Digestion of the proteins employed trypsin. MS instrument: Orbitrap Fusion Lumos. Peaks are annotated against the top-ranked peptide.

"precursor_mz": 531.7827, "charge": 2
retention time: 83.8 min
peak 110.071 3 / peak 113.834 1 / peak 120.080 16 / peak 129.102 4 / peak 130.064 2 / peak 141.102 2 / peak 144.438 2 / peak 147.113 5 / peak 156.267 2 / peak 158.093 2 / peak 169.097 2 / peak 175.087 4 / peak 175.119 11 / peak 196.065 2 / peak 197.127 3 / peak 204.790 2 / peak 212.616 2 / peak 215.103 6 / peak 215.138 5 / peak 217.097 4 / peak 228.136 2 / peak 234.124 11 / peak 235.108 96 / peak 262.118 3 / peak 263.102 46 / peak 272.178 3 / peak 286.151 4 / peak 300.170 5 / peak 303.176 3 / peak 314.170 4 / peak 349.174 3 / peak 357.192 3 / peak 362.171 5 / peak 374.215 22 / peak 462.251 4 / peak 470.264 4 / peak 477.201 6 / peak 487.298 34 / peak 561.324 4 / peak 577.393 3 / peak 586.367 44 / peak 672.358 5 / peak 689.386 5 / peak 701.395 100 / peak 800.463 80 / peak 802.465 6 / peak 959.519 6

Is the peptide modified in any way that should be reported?
None.

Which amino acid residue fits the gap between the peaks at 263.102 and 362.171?
Peak-to-peak difference 99.069; matches valine (V), residue mass 99.068.

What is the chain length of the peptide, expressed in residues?
Residue count: 9.

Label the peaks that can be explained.
701.395  y6
235.108  a2
800.463  y7
263.102  b2
586.367  y5
487.298  y4
120.080  imm F
175.119  y1
477.201  b4
215.103  internal DV
362.171  b3
314.170  internal VDV
158.093  y1-NH3

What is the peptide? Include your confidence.
FDVDVKPSR
Confidence in the match: almost certain
Runners-up: -

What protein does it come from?
EGF-like domain-containing protein (g.16826, A0A1B6EIX8, Cuerna arida), residues 504 to 512.

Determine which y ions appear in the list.
y1, y4, y5, y6 and y7.